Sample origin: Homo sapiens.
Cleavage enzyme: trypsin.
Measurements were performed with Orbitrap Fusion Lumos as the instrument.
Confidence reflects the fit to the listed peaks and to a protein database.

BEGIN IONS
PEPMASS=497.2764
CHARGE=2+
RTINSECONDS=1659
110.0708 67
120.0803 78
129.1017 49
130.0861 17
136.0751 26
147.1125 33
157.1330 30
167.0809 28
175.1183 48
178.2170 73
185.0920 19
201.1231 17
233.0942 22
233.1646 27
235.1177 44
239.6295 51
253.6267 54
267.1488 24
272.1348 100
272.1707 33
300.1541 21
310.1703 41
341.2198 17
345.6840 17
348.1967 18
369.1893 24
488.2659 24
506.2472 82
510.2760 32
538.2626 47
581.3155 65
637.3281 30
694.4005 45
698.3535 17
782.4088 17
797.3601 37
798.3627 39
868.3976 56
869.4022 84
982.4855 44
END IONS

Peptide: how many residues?
A total of 9 residues.

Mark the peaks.
175.1183: y1 +R; 272.1707: y2 +P; 510.2760: y4 +TH; 581.3155: y5 +A; 694.4005: y6 +L; 300.1541: b3 +EGL; 488.2659: precursor-H2O(2+); 110.0708: immonium H

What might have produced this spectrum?
EGLLATHPR
Confidence in the match: near certain, 99%

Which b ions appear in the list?
b3.